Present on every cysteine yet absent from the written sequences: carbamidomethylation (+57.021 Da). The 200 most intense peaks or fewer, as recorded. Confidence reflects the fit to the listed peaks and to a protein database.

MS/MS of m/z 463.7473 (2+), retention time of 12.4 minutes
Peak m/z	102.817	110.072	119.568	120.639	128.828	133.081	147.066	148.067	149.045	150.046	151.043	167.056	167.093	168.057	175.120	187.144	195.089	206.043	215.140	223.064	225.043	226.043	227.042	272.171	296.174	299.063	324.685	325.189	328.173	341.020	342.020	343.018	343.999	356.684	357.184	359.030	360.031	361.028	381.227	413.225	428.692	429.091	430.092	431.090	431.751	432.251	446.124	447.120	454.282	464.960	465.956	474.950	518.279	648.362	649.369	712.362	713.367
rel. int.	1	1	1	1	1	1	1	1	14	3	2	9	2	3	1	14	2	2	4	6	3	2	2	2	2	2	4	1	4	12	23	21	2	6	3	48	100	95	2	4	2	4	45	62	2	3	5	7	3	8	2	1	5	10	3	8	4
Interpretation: TLGHVM(+15.99)PR (very likely)
Mods: oxidation on M6; Formula: C39H67N13O11S; Calculated monoisotopic mass: 925.4804 Da; Mass error: -0.3 ppm; Explained intensity: 15%; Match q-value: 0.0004; From protein: 5'-3' exoribonuclease 2 (XRN2, Q9H0D6); Residues whose order the peaks leave open: V5-M6
Peak annotations: 175.120 y1, 272.171 y2, 518.279 y4, 328.173 y5++, 712.362 y6, 356.684 y6++, 413.225 y7++, 215.140 b2, 454.282 y4-CH4SO, 296.174 y5-CH4SO++, 648.362 y6-CH4SO, 324.685 y6-CH4SO++, 381.227 y7-CH4SO++, 187.144 a2, 431.751 precursor-CH4SO++, 110.072 imm. H, 325.189 y6-CH4SO++ iso1, 357.184 y6++ iso1, 649.369 y6-CH4SO iso1, 713.367 y6 iso1

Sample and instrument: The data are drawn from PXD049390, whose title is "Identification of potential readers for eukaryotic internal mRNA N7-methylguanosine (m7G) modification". Source organism: Homo sapiens. The protease used was trypsin. Instrument = Orbitrap Fusion Lumos.